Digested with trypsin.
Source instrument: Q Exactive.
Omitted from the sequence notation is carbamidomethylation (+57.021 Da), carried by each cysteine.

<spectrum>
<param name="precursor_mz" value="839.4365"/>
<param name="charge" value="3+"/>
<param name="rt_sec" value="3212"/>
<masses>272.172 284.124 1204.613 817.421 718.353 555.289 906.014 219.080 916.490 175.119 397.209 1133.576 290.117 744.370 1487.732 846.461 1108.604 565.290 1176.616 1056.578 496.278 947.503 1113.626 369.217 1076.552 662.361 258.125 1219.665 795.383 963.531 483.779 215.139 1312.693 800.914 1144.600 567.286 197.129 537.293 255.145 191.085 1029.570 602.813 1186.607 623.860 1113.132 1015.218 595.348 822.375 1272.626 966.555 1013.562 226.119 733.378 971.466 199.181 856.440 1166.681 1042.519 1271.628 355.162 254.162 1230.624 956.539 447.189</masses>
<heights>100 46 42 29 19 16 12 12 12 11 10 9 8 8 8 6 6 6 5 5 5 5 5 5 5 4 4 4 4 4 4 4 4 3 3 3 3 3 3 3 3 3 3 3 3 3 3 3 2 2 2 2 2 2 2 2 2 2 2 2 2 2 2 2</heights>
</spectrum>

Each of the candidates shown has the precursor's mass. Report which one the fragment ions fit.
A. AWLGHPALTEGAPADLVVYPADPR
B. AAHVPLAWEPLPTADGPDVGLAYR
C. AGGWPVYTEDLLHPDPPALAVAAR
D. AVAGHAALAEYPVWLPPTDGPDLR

Candidate A. b and y ions with a match: 22 for A, 6 for B, 1 for C and 1 for D.

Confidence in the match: near certain
Fragment ions: 175.12 y1, 272.17 y2, 555.29 y5, 718.35 y6, 817.42 y7, 916.49 y8, 1029.57 y9, 1144.60 y10, 1312.69 y12, 258.13 b2, 565.29 b5, 733.38 b7, 846.46 b8, 947.50 b9, 1076.55 b10, 1133.58 b11, 567.29 b11²⁺, 1204.61 b12, 602.81 b12²⁺, 1487.73 b15, 744.37 b15²⁺, 800.91 b16²⁺, 254.16 y2-H2O, 255.15 y2-NH3, 1186.61 b12-H2O, 537.29 a5, 1176.62 a12, 197.13 internal LT-H2O, 215.14 internal LT, 226.12 internal GAP, 284.12 internal PAD, 355.16 internal EGAP, 397.21 internal PADL, 447.19 internal YPAD, 496.28 internal PADLV, 595.35 internal PADLVV